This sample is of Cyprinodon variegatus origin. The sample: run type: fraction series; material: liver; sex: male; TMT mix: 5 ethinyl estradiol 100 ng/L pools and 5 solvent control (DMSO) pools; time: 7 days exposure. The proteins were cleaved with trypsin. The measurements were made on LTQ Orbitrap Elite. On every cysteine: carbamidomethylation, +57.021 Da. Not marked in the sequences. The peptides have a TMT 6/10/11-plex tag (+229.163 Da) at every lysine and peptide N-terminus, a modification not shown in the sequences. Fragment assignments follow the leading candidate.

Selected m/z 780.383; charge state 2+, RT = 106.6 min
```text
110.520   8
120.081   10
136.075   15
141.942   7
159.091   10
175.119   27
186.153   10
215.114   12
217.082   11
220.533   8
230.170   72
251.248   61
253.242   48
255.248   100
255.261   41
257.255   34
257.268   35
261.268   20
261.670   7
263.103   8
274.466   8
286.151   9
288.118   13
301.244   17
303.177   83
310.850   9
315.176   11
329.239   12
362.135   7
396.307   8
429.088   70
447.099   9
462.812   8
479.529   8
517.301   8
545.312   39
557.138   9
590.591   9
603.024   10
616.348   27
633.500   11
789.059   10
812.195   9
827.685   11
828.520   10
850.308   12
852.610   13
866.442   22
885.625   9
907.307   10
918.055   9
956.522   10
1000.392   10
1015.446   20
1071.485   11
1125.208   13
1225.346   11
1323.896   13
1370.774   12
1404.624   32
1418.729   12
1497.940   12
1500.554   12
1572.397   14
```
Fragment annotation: 175.119 (y1), 303.177 (y3), 1015.446 (y9), 329.239 (b1), 545.312 (b3), 616.348 (b4), 866.442 (b6), 215.114 (y2-NH3), 286.151 (y3-NH3), 301.244 (a1), 288.118 (internal TDA), 120.081 (immonium F), 136.075 (immonium Y), 230.170 (tag ion)
ID: VTDAYSEFDAGR
Assignment confidence: 0.99
Mods: only the fixed ones
Formula: C65[13C]4H103N16[15N]O24